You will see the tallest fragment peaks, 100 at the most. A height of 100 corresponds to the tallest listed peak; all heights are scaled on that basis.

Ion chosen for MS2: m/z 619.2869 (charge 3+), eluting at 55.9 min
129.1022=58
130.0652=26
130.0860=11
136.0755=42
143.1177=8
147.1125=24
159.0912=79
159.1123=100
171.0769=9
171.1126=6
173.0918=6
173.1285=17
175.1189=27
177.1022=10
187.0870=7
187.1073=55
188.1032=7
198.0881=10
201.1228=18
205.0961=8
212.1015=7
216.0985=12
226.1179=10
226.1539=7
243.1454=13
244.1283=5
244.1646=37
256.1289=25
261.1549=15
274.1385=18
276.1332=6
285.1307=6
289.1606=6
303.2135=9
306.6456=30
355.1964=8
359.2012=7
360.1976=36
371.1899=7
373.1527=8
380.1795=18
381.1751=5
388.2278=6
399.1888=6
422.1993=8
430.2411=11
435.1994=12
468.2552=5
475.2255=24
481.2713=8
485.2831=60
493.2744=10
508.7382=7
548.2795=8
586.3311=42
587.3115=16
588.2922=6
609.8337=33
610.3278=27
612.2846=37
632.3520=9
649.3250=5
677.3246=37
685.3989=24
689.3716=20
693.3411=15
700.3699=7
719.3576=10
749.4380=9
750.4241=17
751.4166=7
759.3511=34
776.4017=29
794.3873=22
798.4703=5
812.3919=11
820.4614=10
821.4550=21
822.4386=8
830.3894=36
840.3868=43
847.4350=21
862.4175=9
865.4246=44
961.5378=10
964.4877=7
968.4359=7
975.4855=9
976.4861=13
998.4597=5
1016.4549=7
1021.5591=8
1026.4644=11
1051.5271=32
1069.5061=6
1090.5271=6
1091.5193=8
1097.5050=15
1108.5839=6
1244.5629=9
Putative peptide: RYDLEYWAFHDGQR, almost certain
Molecular formula: C85H114N24O24
Theoretical neutral mass: 1854.8438 Da
Share of listed intensity explained: 30%
Species: Homo sapiens
Order not shown by the fragments: R1-D3, G12-Q13
Labelled peaks: 136.08 (immonium Y); 159.09 (immonium W); 175.12 (y1); 306.65 (y5(2+)); 360.20 (y3); 380.18 (y6(2+)); 435.20 (b3); 475.23 (y4); 508.74 (y8(2+)); 548.28 (b4); 612.28 (y5); 649.33 (a5); 677.32 (b5); 759.35 (y6); 812.39 (a6); 830.39 (y7); 840.39 (b6); 998.46 (y8-H2O); 1026.46 (b7); 1069.51 (a8); 1097.51 (b8); 1244.56 (b9)

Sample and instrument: Organism: Homo sapiens. Conditions of this sample: strain: HEK293; material: cell lysate; extract: GFP-Trap affinity pull-down. The digest was prepared with trypsin. Fragmentation by HCD; spectra measured on Q Exactive HF-X.